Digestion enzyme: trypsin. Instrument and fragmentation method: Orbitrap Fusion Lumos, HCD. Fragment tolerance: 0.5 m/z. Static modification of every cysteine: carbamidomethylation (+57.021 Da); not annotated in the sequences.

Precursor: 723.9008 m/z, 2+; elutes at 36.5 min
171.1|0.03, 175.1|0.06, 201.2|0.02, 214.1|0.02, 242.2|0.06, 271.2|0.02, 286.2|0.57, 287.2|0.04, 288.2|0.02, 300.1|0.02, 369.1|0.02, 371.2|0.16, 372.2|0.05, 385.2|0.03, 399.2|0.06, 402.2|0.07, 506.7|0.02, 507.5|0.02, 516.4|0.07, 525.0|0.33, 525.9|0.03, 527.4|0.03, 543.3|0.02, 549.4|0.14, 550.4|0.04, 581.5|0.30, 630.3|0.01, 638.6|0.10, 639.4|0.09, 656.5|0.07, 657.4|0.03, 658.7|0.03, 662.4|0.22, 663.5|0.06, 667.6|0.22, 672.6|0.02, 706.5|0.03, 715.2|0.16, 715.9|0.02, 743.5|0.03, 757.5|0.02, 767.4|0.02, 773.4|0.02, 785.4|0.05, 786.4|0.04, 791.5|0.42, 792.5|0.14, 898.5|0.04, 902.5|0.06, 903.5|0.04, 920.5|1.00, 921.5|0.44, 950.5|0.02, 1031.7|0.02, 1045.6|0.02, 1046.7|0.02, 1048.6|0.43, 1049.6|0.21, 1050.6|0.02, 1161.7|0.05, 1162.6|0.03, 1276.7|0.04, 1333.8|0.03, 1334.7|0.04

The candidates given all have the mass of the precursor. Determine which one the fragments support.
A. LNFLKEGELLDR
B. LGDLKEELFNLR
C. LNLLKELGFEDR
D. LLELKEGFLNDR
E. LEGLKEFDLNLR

B, i.e. LGDLKEELFNLR. How many b and y ions match? 4 for A, 23 for B, 4 for C, 3 for D and 8 for E.

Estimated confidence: 0.99
Peak annotations: {"171.1": "b2", "175.1": "y1", "286.2": "b3", "371.2": "a4", "385.2": "y3-NH3", "399.2": "b4", "402.2": "y3", "525.0": "y8 2+", "527.4": "b5", "549.4": "y4", "550.4": "y4 isotope", "581.5": "y9 2+", "656.5": "b6", "657.4": "b6 isotope", "662.4": "y5", "663.5": "y5 isotope", "667.6": "y11 2+", "715.2": "parent-H2O 2+", "767.4": "b7-H2O", "773.4": "y6-H2O", "785.4": "b7", "786.4": "b7 isotope", "791.5": "y6", "792.5": "y6 isotope", "898.5": "b8", "902.5": "y7-H2O", "920.5": "y7", "921.5": "y7 isotope", "1045.6": "b9", "1048.6": "y8", "1049.6": "y8 isotope", "1161.7": "y9", "1162.6": "y9 isotope", "1276.7": "y10", "1333.8": "y11", "1334.7": "y11 isotope"}